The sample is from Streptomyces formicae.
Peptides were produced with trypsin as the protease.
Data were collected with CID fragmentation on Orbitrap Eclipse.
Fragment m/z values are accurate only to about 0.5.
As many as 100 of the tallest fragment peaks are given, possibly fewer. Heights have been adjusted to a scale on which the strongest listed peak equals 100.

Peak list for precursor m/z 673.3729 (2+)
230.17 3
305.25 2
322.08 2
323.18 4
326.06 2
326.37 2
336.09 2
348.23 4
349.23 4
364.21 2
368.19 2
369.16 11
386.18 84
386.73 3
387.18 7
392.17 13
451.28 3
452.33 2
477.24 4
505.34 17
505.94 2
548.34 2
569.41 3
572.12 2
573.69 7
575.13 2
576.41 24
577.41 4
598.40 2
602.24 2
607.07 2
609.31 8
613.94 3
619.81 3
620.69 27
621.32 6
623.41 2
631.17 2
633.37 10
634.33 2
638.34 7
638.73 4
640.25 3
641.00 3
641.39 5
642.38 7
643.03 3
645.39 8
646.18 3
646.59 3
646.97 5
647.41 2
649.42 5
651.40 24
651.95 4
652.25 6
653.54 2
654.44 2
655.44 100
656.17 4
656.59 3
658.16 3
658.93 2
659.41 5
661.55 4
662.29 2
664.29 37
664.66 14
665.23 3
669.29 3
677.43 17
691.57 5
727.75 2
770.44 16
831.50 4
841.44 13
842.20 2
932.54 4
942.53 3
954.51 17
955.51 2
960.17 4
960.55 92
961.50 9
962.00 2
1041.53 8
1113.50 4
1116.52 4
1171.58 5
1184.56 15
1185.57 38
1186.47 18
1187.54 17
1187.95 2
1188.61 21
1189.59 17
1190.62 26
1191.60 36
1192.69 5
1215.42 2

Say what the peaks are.
b7 at 960.55, y4 at 386.18, parent-18(2+) at 664.29, b3 at 576.41, y7-18 at 651.40, b2 at 505.34, b4 at 677.43, y10 at 954.51, y8 at 770.44, b1 at 392.17, y9 at 841.44, y4-17 at 369.16, b7 isotope at 961.50, a4 at 649.42, b4-18 at 659.41, b10 at 1171.58, b3 isotope at 577.41, a7 at 932.54, b6 at 831.50, b7-18 at 942.53, y7 at 669.29, y10 isotope at 955.51, a3 at 548.34

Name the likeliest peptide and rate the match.
(tmtpro)-SLATPGEPGGR - 99%

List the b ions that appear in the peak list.
b1, b2, b3, b4, b6, b7 and b10.

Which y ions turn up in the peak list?
y4, y7, y8, y9 and y10.